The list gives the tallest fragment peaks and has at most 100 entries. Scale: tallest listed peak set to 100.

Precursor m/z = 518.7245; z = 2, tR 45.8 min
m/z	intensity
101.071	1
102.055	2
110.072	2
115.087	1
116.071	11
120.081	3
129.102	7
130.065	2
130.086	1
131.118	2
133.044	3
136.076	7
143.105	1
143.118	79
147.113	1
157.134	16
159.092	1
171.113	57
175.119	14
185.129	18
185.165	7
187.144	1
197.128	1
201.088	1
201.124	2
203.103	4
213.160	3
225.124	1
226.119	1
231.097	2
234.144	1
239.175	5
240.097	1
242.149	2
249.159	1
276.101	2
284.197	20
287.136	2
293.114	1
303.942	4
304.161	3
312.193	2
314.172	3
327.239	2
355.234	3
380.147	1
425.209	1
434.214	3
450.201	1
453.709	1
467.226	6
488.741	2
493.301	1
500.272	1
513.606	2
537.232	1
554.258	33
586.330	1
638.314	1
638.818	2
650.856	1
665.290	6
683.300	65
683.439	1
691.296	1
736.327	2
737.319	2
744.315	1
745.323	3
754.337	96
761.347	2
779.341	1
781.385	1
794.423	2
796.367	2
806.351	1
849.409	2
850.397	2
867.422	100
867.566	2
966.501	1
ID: TEDKWTC[Carbamidomethyl]P [85%] / anything else [15%]
Modifications: carbamidomethylation on C7; Molecular formula: C44H65N11O16S; Calculated mass: 1035.4331 Da; Bond coverage: 3 of 7; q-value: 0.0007; Protein: Protein POF1B (Pof1b, Q8K4L4); Location: 580-587; Taxon: Mus musculus
What each peak is: 102.055 is immonium E, 116.071 is y1, 133.044 is immonium C(cam), 159.092 is immonium W, 203.103 is a2, 231.097 is b2, 276.101 is y2, 744.315 is b6-NH3, 761.347 is b6, 806.351 is y6
Likely interfering peptide: AVLAESYER, 2+, precursor 519.27. Ions: 171.113 is b2, 175.119 is y1, 284.197 is b3, 304.161 is y2, 355.234 is b4, 467.226 is y3, 554.258 is y4, 683.300 is y5, 754.337 is y6, 867.422 is y7

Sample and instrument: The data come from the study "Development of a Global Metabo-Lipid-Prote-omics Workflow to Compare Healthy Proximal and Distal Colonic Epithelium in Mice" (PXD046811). Sample origin: Mus musculus. Sample details: genotype: wild type; health: healthy. Cleaved with trypsin. Spectra were recorded on Q Exactive HF-X using HCD fragmentation.